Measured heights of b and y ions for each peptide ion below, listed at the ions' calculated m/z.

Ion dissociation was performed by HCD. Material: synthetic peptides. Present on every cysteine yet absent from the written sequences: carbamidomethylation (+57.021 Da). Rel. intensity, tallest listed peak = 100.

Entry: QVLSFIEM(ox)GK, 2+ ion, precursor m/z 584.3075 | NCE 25
147.113  2 y1;
204.134  8 y2;
228.134  60 b2;
341.218  19 b3;
351.170  16 y3;
370.686  7 y6++;
414.202  13 y7++;
428.250  4 b4;
470.744  18 y8++;
480.212  45 y4;
593.296  73 y5;
740.365  61 y6;
827.397  94 y7;
940.481  100 y8;
1039.549  4 y9

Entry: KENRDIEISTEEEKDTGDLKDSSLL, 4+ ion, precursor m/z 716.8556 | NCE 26
132.102  100 y1;
245.186  29 y2;
322.162  29 b5++;
443.225  71 b7++;
499.767  86 b8++;
543.283  43 b9++;
593.807  14 b10++;
606.290  71 b15+++;
639.973  14 b16+++;
658.328  43 b11++;
697.322  43 b18+++;
710.862  29 y13++;
722.849  29 b12++;
735.017  14 b19+++;
787.371  43 b13++;
816.057  29 b21+++;
839.905  14 y15++;
874.079  43 b23+++;
885.442  29 b7;
890.428  43 y16++;
911.774  57 b24+++;
912.773  57 y24+++;
933.944  57 y17++;
947.504  14 y9;
990.486  29 y18++;
1045.480  29 b18++;
1048.552  14 y10;
1102.022  29 b19++;
1163.579  14 y11

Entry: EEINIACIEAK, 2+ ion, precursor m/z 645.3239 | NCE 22
147.113  4 y1;
218.150  8 y2;
259.092  24 b2;
347.193  9 y3;
372.177  8 b3;
459.739  5 y8++;
460.277  6 y4;
486.219  9 b4;
516.281  16 y9++;
580.803  1 y10++;
599.304  12 b5;
620.307  25 y5;
670.341  2 b6;
691.344  100 y6;
804.428  21 y7;
918.471  39 y8;
943.455  2 b8;
1031.555  18 y9;
1072.498  2 b9

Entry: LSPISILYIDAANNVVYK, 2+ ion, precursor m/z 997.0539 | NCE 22
147.113  8 y1;
298.176  7 b3;
310.176  27 y2;
409.245  21 y3;
411.260  13 b4;
498.292  8 b5;
508.313  2 y4;
611.376  29 b6;
622.356  7 y5;
724.460  25 b7;
736.399  16 y6;
807.436  18 y7;
878.473  17 y8;
887.524  24 b8;
896.996  100 y16++;
940.512  17 y17++;
993.500  55 y9;
1000.608  18 b9;
1106.584  49 y10;
1115.635  9 b10;
1186.672  8 b11;
1257.709  7 b12;
1269.647  74 y11;
1382.731  53 y12;
1495.816  12 y13;
1582.848  16 y14;
1584.863  9 b15;
1683.932  13 b16